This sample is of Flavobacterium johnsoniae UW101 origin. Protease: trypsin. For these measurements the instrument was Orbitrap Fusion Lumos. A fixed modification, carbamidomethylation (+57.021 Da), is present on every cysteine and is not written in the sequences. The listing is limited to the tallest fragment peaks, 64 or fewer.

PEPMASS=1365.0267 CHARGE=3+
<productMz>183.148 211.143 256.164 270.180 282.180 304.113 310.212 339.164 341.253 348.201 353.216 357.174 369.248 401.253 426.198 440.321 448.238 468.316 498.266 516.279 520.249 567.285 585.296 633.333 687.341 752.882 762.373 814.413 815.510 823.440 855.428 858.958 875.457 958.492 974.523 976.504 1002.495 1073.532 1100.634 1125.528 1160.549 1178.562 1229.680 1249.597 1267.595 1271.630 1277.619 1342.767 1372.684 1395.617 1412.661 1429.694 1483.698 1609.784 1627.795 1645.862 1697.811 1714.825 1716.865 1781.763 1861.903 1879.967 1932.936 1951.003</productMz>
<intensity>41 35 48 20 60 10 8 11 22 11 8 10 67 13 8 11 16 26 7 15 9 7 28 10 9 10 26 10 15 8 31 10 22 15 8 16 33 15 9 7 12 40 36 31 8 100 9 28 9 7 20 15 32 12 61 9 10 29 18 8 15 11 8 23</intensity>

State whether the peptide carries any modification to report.
The answer is no.

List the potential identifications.
* VGVLVPIHGDLEITSDAYAPIAFSPTGTPTAFGNVHSVDK	99%

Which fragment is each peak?
- 448.238: y4
- 585.296: y5
- 855.428: y8
- 1002.495: y9
- 1073.532: y10
- 1271.630: y12
- 1372.684: y13
- 1429.694: y14
- 1627.795: y16
- 1714.825: y17
- 1861.903: y18
- 1932.936: y19
- 256.164: b3
- 369.248: b4
- 468.316: b5
- 815.510: b8
- 1100.634: b11
- 1229.680: b12
- 1342.767: b13
- 1645.862: b16
- 823.440: b16++
- 858.958: b17++
- 1879.967: b18
- 1951.003: b19
- 567.285: y5-H2O
- 1412.661: y14-NH3
- 1609.784: y16-H2O
- 1697.811: y17-NH3
- 341.253: a4
- 440.321: a5
- 183.148: int. PI-CO
- 211.143: int. PI
- 270.180: int. GVL
- 282.180: int. API
- 304.113: int. TSD
- 310.212: int. LVP
- 348.201: int. PIH
- 353.216: int. APIA
- 357.174: int. PTGT
- 516.279: int. PIAFS
- 520.249: int. PIHGD
- 633.333: int. PIHGDL